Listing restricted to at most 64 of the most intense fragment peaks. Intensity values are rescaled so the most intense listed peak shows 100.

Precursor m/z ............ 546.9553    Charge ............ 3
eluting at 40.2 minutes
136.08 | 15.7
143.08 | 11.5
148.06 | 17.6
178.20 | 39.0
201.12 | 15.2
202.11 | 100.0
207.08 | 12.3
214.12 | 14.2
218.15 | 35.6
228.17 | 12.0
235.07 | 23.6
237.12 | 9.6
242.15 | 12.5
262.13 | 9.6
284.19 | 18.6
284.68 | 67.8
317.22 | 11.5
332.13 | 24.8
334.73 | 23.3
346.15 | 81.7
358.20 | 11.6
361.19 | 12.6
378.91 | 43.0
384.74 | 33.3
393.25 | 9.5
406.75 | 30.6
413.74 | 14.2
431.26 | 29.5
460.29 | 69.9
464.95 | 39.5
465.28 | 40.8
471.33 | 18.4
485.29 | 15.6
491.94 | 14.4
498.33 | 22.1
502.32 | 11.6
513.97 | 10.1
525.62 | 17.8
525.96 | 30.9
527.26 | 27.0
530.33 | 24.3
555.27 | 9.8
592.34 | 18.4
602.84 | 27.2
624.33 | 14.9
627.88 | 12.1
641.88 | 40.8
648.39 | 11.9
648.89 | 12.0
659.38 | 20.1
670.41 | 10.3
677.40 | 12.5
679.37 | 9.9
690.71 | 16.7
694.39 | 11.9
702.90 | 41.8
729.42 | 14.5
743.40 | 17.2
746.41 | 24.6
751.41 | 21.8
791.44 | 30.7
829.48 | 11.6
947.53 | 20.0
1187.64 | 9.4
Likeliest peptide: M[Oxidation]SSIEKGVNFVNVKA (99%)
Calculated mass: 1637.8447 Da; Error: -0.4 ppm; Share of listed intensity explained: 28%; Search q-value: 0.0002; Precursor neutral mass: 1637.844 Da; Order taken from the database: E5-K6, G7-V8, K14-A15
Annotated peaks: {"y13^2": 702.90, "y2": 218.15, "p-CH4SO^3 13C": 525.96, "y7": 791.44, "y4": 431.26, "y11^2": 602.84, "y14^2": 746.41, "y5": 530.33, "b2": 235.07, "y12^2": 659.38, "y9": 947.53, "p-CH4SO^3": 525.62, "y2-NH3": 201.12, "internal VNF": 361.19, "y6": 677.40, "a2": 207.08, "y13-NH3^2": 694.39, "y3": 317.22, "b10^2": 555.27, "y11-NH3": 1187.64}

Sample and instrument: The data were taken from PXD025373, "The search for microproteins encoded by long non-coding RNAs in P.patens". Taxonomy: Physcomitrium patens. Sample conditions: material: gametophore; extract: endogenous peptides. Protease digestion: not performed. MS instrument: Q Exactive HF | fragmentation: HCD.